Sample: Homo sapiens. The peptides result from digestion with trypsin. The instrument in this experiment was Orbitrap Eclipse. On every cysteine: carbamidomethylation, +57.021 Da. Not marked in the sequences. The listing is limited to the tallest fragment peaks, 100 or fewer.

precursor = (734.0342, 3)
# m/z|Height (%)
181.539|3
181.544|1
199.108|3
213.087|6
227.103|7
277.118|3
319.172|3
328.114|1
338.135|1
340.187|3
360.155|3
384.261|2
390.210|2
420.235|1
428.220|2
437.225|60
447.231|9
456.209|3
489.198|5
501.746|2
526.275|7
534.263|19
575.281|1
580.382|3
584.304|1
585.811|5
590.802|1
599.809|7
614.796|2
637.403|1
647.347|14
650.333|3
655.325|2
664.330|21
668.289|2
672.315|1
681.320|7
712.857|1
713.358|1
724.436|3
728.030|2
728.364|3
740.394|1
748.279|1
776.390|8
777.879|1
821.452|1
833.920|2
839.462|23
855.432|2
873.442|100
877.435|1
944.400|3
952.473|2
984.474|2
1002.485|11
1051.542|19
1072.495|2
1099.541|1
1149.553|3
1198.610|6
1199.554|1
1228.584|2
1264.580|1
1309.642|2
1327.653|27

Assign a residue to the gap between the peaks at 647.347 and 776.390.
The step is 129.043; glutamate (E) has residue mass 129.043 and matches it.

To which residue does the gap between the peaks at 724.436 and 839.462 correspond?
Here the gap is 115.026, a match for aspartate (D) with its residue mass of 115.027.

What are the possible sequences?
VGVKPVGSDPDFQ[Deamidated]PELSGAGSR
Estimated probability: 0.99

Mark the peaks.
199.108 is internal Q[Deamidated]P-CO, 213.087 is internal DP, 227.103 is internal Q[Deamidated]P, 277.118 is internal FQ[Deamidated], 319.172 is y3, 328.114 is internal DPD, 340.187 is internal PEL, 360.155 is internal PDF, 384.261 is b4, 390.210 is y4, 420.235 is b9²⁺, 428.220 is y9-H2O²⁺, 437.225 is y9²⁺, 447.231 is y5, 456.209 is internal PVGSD, 489.198 is internal PDFQ[Deamidated], 501.746 is y10²⁺, 526.275 is b11²⁺, 534.263 is y6, 575.281 is y11²⁺, 580.382 is b6, 590.802 is b12-H2O²⁺, 599.809 is b12²⁺, 637.403 is b7, 647.347 is y7, 655.325 is b13-H2O²⁺, 664.330 is b13²⁺, 672.315 is y13-H2O²⁺, 681.320 is y13²⁺, 712.857 is b14²⁺, 713.358 is b14²⁺ M+1, 724.436 is b8, 728.030 is precursor-H2O³⁺, 728.364 is precursor-NH3³⁺, 776.390 is y8, 821.452 is b9-H2O, 833.920 is b16²⁺, 839.462 is b9, 855.432 is y9-H2O, 873.442 is y9, 877.435 is b17²⁺, 984.474 is y10-H2O, 1002.485 is y10, 1051.542 is b11, 1149.553 is y11, 1198.610 is b12, 1264.580 is y12, 1309.642 is b13-H2O, 1327.653 is b13

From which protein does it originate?
Thioredoxin-like protein 1 (TXNL1, O43396), residues 2 to 23.